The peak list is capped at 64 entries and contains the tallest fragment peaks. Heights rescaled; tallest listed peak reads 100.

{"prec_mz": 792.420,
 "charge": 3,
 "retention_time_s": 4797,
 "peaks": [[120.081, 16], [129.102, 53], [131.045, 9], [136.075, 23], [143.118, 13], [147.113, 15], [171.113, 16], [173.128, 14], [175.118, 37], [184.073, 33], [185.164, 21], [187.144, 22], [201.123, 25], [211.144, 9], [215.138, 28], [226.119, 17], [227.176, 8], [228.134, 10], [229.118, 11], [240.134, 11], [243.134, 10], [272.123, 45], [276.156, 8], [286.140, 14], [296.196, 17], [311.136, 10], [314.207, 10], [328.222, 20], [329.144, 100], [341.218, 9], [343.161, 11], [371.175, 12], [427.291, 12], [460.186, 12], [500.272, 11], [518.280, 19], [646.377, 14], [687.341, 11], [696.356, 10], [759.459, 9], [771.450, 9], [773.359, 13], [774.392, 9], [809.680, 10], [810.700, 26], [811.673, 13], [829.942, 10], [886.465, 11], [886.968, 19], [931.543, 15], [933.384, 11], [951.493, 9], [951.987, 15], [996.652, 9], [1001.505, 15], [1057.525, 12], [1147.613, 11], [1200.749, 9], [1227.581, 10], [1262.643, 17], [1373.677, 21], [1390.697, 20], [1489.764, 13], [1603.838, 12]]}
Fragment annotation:
- 147.113: y1
- 276.156: y2
- 518.280: y4
- 646.377: y5
- 759.459: y6
- 931.543: y8
- 1147.613: y10
- 1262.643: y11
- 1390.697: y12
- 1489.764: y13
- 272.123: b2
- 329.144: b3
- 460.186: b4
- 886.465: b8
- 129.102: y1-H2O
- 500.272: y4-H2O
- 1373.677: y12-NH3
- 687.341: y12-NH3²⁺
- 311.136: b3-H2O
- 131.045: a1
- 296.196: internal VTI-H2O
- 314.207: internal VTI
- 328.222: internal TIL
- 341.218: internal LVQ
- 343.161: internal VQD
- 427.291: internal VTIL
Shortlist:
* (+43.01)-DLGMVTILVQDTDTALKELEK [99%]
Mods: carbamylation on the N-terminus
Monoisotopic mass: 2374.2301 Da
Share of listed intensity explained: 47%
Source protein: Bifunctional epoxide hydrolase 2 (EPHX2, P34913)
Location: 195-215
Organism: Homo sapiens
Measured neutral mass: 2374.238 Da

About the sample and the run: Material from Homo sapiens was analysed. Conditions of this sample: clinical group: histologically normal; time: fetal; material: testis; extract: basic reversed-phase peptide fractionation; method: basic reversed-phase fractionation, LTQ Orbitrap Elite; fraction: 27. The peptides result from digestion with trypsin. The spectra were recorded with HCD fragmentation.